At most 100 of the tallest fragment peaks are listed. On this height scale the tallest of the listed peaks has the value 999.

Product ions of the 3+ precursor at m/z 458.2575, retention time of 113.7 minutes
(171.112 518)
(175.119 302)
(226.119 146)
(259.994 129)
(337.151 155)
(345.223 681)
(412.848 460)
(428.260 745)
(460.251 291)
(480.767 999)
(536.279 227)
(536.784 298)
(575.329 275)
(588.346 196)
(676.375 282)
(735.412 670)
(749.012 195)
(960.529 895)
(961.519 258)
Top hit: LGIEPQFKDGLR (99%)
Mods: none; Molecular formula: C62H101N17O18; Calculated mass: 1371.7510 Da; Bonds covered: 7 of 11; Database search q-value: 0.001; Precursor neutral mass: 1371.751 Da; Stretches of unproven order: L1-G2, I3-E4, P5-Q6, G10-L11
Assignments: y8^2 = 480.77, y8 = 960.53, y3 = 345.22, y6 = 735.41, b2 = 171.11, y1 = 175.12, y9-H2O^2+i = 536.78, y4 = 460.25, y9-H2O^2 = 536.28, y5 = 588.35, int. PQ = 226.12

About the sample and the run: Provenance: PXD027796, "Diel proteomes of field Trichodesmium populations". Conditions of this sample: organism: Trichodesmium; material: colonies of mixed morphology; setting: open ocean surface, subtropical Atlantic; extract: SDS protein extract, tryptic digest. For digestion, trypsin was used. The instrument was Q Exactive HF.